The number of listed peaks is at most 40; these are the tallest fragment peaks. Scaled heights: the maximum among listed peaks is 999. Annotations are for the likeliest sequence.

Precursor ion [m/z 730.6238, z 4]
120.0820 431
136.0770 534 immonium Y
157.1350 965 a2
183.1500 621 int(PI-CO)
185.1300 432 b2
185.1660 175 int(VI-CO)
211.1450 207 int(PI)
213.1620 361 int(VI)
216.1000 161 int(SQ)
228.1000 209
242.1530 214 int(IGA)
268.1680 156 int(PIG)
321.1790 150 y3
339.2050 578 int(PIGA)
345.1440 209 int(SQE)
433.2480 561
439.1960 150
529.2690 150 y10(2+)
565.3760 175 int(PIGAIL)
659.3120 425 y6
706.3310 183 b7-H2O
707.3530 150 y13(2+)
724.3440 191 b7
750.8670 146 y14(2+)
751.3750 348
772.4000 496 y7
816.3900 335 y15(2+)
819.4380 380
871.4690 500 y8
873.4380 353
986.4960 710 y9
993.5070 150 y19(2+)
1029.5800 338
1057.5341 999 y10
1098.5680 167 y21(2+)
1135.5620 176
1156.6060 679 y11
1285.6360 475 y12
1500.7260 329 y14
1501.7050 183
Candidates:
1. ALSSAYMPIGAILMSQEVADVINSHSSK, 99%
Chemical formula: C126H207N33O42S2 | Precursor error: +4.9 ppm | Cleavages seen: 14 of 27 | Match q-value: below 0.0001 | Measured neutral mass: 2918.466 Da | Stretches of unproven order: A1-L2, S3-M7, P8-I9, G10-L13, N23-H25, S26-K28

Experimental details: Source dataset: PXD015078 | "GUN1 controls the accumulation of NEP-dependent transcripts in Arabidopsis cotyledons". Organism: Arabidopsis thaliana. Conditions of this sample: strain: Col-0; genotype: wild type; material: seedlings (cotyledons); treatment: lincomycin; time: 6 days after sowing; extract: soluble protein fraction. Digestion protease: trypsin. The spectra were recorded on Q Exactive.